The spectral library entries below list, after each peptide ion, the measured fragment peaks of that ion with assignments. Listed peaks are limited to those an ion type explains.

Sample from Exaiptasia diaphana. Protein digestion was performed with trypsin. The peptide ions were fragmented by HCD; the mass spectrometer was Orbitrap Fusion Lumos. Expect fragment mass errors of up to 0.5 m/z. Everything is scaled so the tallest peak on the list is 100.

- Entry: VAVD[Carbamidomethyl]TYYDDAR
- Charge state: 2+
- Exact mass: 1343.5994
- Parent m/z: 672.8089
Mass, relative abundance, annotation
136.1, 43, immonium Y
143.1, 76, a2
171.1, 76, b2
175.1, 45, y1
228.1, 34, y2-18
242.1, 24, a3
246.1, 59, y2
529.3, 24, y8-18^2
639.2, 47, y5
640.3, 26, y5 isotope
706.4, 27, b6
802.3, 48, y6
903.3, 78, y7
904.3, 38, y7 isotope
1075.3, 100, y8
1076.4, 77, y8 isotope
1174.4, 36, y9
1175.4, 22, y9 isotope
Probability correct: 90%